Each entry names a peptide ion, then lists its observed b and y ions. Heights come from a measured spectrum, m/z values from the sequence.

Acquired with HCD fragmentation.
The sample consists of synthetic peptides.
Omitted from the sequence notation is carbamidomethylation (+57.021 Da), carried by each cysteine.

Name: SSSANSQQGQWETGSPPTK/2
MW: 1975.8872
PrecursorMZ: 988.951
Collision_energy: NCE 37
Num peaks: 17
147.1128 35 y1
175.0713 35 b2
248.1605 46 y2
262.1034 17 b3
333.1405 15 b4
345.2133 203 y3
442.2660 999 y4
447.1834 23 b5
529.2980 55 y5
534.2155 23 b6
586.3195 76 y6
662.2740 16 b7
687.3672 117 y7
816.4098 80 y8
1002.4891 69 y9
1187.5691 85 y11
1315.6277 27 y12

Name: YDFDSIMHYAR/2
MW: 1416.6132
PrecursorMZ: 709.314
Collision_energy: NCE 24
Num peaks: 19
175.1190 140 y1
246.1561 179 y2
279.0975 483 b2
409.2194 277 y3
426.1660 92 b3
439.2211 300 y7^2
496.7346 148 y8^2
541.1929 266 b4
546.2783 533 y4
570.2687 999 y9^2
627.7822 444 y10^2
677.3188 786 y5
790.4028 269 y6
877.4349 445 y7
992.4619 392 y8
1009.4084 128 b8
1139.5303 277 y9
1172.4717 114 b9
1254.5571 99 y10

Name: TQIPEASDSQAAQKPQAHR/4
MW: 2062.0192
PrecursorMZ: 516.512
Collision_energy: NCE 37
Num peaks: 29
175.1190 140 y1
230.1135 635 b2
304.6668 55 y5^2
312.1779 42 y2
343.1976 166 b3
368.7143 71 y6^2
383.2150 55 y3
432.7436 34 y7^2
440.2504 20 b4
468.2621 149 y8^2
503.7807 243 y9^2
511.2736 42 y4
567.8100 28 y10^2
569.2930 46 b5
574.2836 36 y16^3
608.3263 999 y5
611.3260 71 y11^2
640.3301 52 b6
668.8395 25 y12^2
712.3555 35 y13^2
727.3621 16 b7
736.4213 192 y6
747.8740 48 y14^2
812.3953 32 y15^2
842.3890 13 b8
860.9217 7 y16^2
864.4799 95 y7
935.5170 83 y8
1006.5541 64 y9

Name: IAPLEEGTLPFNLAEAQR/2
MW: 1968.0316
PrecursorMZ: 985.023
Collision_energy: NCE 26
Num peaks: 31
175.1190 34 y1
185.1284 16 b2
282.1812 47 b3
303.1775 24 y2
374.2146 58 y3
395.2653 25 b4
503.2572 44 y4
523.2749 8 y9^2
524.3079 55 b5
574.2944 65 y5
579.8170 7 y10^2
653.3505 57 b6
687.3784 27 y6
710.3719 23 b7
723.3728 45 y13^2
787.8941 15 y14^2
801.4213 38 y7
811.4196 74 b8
892.9625 523 y16^2
924.5037 100 b9
928.4811 40 y17^2
948.4897 26 y8
1045.5425 999 y9
1158.6266 154 y10
1168.6249 6 b11
1259.6743 66 y11
1316.6957 199 y12
1445.7383 112 y13
1574.7809 65 y14
1687.8650 15 y15
1784.9177 17 y16

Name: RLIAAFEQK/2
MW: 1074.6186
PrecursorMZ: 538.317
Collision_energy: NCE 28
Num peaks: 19
147.1128 412 y1
263.1790 12 b5^2
270.1924 20 b2
275.1714 450 y2
336.7132 43 b6^2
383.2765 72 b3
401.2345 71 b7^2
404.2140 66 y3
454.3136 107 b4
465.2638 9 b8^2
525.3508 435 b5
551.2824 67 y4
622.3195 36 y5
672.4191 490 b6
693.3566 41 y6
801.4617 999 b7
806.4407 20 y7
919.5247 34 y8
929.5203 380 b8

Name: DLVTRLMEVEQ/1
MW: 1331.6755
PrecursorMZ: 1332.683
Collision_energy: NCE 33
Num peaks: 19
147.0764 48 y1
229.1183 178 b2
276.1190 47 y2
328.1867 203 b3
375.1874 28 y3
429.2344 131 b4
504.2300 24 y4
585.3355 279 b5
635.2705 33 y5
698.4196 78 b6
748.3546 28 y6
829.4600 107 b7
904.4557 65 y7
958.5026 493 b8
1005.5034 60 y8
1057.5710 110 b9
1104.5718 46 y9
1186.6136 668 b10
1217.6559 999 y10

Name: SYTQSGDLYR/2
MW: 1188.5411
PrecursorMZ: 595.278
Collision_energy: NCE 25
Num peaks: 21
175.1190 102 y1
251.1026 783 b2
338.1823 112 y2
352.1503 281 b3
355.6770 3 y6^2
419.7063 90 y7^2
451.2664 150 y3
470.2302 705 y8^2
480.2089 40 b4
551.7618 59 y9^2
566.2933 65 y4
567.2409 61 b5
623.3148 440 y5
624.2624 4 b6
710.3468 999 y6
739.2893 7 b7
838.4053 405 y7
852.3734 5 b8
939.4531 726 y8
1015.4367 3 b9
1102.5164 3 y9

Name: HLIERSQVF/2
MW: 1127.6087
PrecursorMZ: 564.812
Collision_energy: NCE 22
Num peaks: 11
166.0863 46 y1
251.1503 689 b2
265.1547 28 y2
364.2343 96 b3
432.7379 170 b7^2
482.2722 793 b8^2
636.3464 55 y5
765.3890 191 y6
864.4686 54 b7
878.4730 999 y7
991.5571 277 y8

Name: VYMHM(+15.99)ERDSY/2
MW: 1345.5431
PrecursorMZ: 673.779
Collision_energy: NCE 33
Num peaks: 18
182.0812 84 y1
263.1390 849 b2
394.1795 31 b3
408.6633 27 y6^2
477.1927 999 y7^2
482.2124 22 b7^2
531.2384 128 b4
539.7259 89 b8^2
540.2413 247 y4
542.7130 650 y8^2
583.2419 128 b9^2
624.2446 498 y9^2
669.2839 470 y5
678.2738 32 b5
816.3193 735 y6
953.3782 710 y7
1084.4187 579 y8
1247.4819 101 y9

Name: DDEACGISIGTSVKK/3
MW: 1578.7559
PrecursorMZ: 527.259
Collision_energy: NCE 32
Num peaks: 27
147.1128 197 y1
231.0612 732 b2
275.2078 149 y2
281.6816 13 y5^2
310.1923 52 y6^2
360.1038 299 b3
366.7343 39 y7^2
374.2762 45 y3
410.2504 152 y8^2
431.1409 96 b4
461.3082 104 y4
466.7924 51 y9^2
495.3031 256 y10^2
562.3559 120 y5
575.3184 762 y11^2
591.1715 34 b5
610.8370 576 y12^2
619.3774 946 y6
648.1930 79 b6
675.3583 350 y13^2
732.4614 255 y7
761.2770 22 b7
819.4935 999 y8
848.3091 30 b8
932.5775 118 y9
989.5990 326 y10
1149.6296 51 y11